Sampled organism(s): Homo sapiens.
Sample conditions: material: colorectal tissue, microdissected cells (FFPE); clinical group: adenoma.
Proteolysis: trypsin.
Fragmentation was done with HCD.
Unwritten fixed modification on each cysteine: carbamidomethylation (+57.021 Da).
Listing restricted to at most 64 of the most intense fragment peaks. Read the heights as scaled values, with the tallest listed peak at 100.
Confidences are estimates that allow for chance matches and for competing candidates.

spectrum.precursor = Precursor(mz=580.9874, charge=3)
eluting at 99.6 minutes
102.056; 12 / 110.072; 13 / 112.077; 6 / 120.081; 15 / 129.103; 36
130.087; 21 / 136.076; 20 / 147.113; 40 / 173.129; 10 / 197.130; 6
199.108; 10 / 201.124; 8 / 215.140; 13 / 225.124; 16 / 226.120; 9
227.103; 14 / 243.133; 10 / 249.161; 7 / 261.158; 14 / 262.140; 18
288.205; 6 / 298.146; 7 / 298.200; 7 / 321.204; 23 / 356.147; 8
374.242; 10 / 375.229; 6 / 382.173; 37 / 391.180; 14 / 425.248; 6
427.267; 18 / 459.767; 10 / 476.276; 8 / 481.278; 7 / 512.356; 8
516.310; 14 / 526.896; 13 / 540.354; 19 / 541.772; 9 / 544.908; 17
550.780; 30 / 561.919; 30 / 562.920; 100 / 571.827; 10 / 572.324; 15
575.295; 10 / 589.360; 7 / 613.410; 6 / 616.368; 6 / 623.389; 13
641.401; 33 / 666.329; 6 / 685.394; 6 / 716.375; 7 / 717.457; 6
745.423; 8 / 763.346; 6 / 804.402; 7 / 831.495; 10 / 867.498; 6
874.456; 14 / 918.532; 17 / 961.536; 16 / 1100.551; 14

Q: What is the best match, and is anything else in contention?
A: {"(ac)-KGAKLTPEEEEILNK": 0.98}

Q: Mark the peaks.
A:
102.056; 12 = Imm-E / 110.072; 13 = ? / 112.077; 6 = ? / 120.081; 15 = ? / 129.103; 36 = y1-H2O
130.087; 21 = y1-NH3 / 136.076; 20 = ? / 147.113; 40 = y1 / 173.129; 10 = ? / 197.130; 6 = ?
199.108; 10 = ? / 201.124; 8 = ? / 215.140; 13 = ? / 225.124; 16 = ? / 226.120; 9 = ?
227.103; 14 = ? / 243.133; 10 = ? / 249.161; 7 = ? / 261.158; 14 = y2 / 262.140; 18 = ?
288.205; 6 = ? / 298.146; 7 = ? / 298.200; 7 = ? / 321.204; 23 = b6 2+ / 356.147; 8 = int. PEE
374.242; 10 = y3 / 375.229; 6 = ? / 382.173; 37 = ? / 391.180; 14 = ? / 425.248; 6 = b8-H2O 2+
427.267; 18 = b4 / 459.767; 10 = ? / 476.276; 8 = ? / 481.278; 7 = ? / 512.356; 8 = a5
516.310; 14 = ? / 526.896; 13 = ? / 540.354; 19 = b5 / 541.772; 9 = y9-H2O 2+ / 544.908; 17 = ?
550.780; 30 = y9 2+ / 561.919; 30 = ? / 562.920; 100 = ? / 571.827; 10 = ? / 572.324; 15 = ?
575.295; 10 = ? / 589.360; 7 = ? / 613.410; 6 = a6 / 616.368; 6 = y5 / 623.389; 13 = b6-H2O
641.401; 33 = b6 / 666.329; 6 = ? / 685.394; 6 = ? / 716.375; 7 = ? / 717.457; 6 = ?
745.423; 8 = ? / 763.346; 6 = ? / 804.402; 7 = ? / 831.495; 10 = ? / 867.498; 6 = b8
874.456; 14 = y7 / 918.532; 17 = ? / 961.536; 16 = ? / 1100.551; 14 = y9

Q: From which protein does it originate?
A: Small ribosomal subunit protein eS8 (RPS8, P62241), residues 125 to 139.